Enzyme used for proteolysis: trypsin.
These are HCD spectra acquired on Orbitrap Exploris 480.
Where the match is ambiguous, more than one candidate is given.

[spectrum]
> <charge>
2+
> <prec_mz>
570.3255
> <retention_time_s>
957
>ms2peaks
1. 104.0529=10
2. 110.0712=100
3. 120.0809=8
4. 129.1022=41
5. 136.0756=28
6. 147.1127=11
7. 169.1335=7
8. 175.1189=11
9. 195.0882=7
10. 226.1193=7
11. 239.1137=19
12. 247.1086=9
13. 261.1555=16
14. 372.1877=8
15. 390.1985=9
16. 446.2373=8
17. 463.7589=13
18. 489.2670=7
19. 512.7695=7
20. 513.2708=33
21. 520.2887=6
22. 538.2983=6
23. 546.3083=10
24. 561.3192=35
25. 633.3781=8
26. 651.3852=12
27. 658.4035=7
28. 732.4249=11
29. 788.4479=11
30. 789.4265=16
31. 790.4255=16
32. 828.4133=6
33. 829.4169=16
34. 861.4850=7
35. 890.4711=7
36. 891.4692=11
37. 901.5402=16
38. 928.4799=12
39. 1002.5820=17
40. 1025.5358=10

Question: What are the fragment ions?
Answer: immonium H 110.07; y1-H2O+ 129.10; y1+ 147.11; b2+ 239.11; y2+ 261.16; y3-H2O+ 372.19; y3+ 390.20; y4+ 489.27; b5-H2O+ 520.29; b5+ 538.30; prec-H2O++ 561.32; b6-H2O+ 633.38; b6+ 651.39; y7+ 788.45; b8-H2O+ 861.49; y8+ 901.54; y9+ 1002.58

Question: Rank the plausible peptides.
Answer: HTISVLVENK [secure, 99%]

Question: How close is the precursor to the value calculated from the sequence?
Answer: Theory gives m/z 570.3246; the error is then +1.6 ppm.

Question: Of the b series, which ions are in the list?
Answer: b2, b5 and b6.